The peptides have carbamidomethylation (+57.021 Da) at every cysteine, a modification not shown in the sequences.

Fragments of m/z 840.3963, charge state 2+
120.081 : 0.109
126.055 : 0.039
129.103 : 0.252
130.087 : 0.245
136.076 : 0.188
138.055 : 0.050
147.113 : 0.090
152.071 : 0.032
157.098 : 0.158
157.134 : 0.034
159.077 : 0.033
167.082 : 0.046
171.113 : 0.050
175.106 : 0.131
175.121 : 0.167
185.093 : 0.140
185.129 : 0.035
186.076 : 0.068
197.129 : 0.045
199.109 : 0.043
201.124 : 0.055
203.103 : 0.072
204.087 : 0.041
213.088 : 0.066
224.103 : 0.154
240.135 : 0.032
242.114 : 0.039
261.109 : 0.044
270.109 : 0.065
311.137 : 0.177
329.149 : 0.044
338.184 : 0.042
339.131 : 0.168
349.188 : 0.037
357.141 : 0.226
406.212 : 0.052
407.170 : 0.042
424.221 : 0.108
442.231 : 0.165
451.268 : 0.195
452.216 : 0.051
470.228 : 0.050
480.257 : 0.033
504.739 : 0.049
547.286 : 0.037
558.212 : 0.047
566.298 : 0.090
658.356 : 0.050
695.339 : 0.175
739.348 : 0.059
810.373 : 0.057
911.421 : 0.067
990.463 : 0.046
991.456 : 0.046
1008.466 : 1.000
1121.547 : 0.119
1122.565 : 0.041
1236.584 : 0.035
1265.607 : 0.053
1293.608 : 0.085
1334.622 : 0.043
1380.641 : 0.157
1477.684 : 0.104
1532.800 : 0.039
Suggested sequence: TTPSGS(+27.99)LPTDEDIYR
Assignment confidence: 0.80
Other candidates: TTPS(+27.99)GSLPTDEDIYR (0.10)
These differ only in where the modification sits.
What each peak is (top candidate): 175.121 y1; 338.184 y2; 451.268 y3; 566.298 y4; 695.339 y5; 810.373 y6; 911.421 y7; 1008.466 y8; 504.739 y8++; 1121.547 y9; 1236.584 y10; 1293.608 y11; 1380.641 y12; 1477.684 y13; 739.348 y13++; 203.103 b2; 990.463 y8-H2O; 991.456 y8-NH3; 185.093 b2-H2O; 175.106 a2; 171.113 int TP-CO; 199.109 int TP; 224.103 int PSG-H2O; 242.114 int PSG; 357.141 int PSGS(+27.99); 470.228 int PSGS(+27.99)L; 558.212 int PTDED; 136.076 imm. Y

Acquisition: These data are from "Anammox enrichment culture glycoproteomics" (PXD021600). Organisms in this study: Candidatus Kuenenia stuttgartensis and Candidatus Brocadia sapporoensis. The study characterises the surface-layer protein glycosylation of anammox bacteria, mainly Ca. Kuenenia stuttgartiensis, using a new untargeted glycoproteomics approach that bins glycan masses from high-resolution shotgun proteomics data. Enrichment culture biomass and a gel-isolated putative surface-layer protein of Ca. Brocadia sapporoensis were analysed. The protease here was trypsin. The measurements used Q Exactive as the mass spectrometer and HCD for fragmentation.